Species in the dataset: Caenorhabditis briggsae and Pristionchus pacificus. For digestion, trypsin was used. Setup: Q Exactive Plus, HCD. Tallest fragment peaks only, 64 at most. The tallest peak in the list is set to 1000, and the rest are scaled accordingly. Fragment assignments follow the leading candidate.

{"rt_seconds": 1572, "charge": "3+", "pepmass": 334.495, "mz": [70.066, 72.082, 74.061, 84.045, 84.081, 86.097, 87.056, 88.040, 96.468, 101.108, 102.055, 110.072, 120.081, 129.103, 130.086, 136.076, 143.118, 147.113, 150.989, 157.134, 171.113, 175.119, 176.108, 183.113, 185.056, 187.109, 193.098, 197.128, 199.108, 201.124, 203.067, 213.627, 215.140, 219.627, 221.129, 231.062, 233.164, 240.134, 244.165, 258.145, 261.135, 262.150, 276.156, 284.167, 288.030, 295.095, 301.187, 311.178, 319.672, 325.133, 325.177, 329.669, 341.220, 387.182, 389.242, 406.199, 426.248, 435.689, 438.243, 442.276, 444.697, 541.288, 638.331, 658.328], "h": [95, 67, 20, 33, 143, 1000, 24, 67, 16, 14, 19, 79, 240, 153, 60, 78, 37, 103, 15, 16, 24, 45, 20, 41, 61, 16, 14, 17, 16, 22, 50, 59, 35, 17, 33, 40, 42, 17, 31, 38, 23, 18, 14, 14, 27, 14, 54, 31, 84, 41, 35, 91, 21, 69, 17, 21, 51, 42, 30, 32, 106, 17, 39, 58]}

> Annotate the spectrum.
70.066 imm. P; 74.061 y1²⁺; 84.081 imm. K-NH3; 86.097 imm. L/I; 88.040 imm. D; 101.108 imm. K; 110.072 imm. H; 129.103 y1-H2O; 130.086 y1-NH3; 136.076 imm. Y; 147.113 y1; 201.124 a2; 203.067 internal DD-CO; 219.627 y4²⁺; 231.062 internal DD; 244.165 y2; 301.187 y3; 329.669 y6²⁺; 387.182 y7²⁺; 435.689 y8-H2O²⁺; 438.243 y4; 444.697 y8²⁺; 658.328 y6

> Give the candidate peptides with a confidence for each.
IDDGYHGPK
Estimated confidence: 99%

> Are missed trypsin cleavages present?
None were missed.

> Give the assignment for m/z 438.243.
Ion: y4. m/z: 438.243. Corresponds to the last 4 residues (HGPK), charge 1+.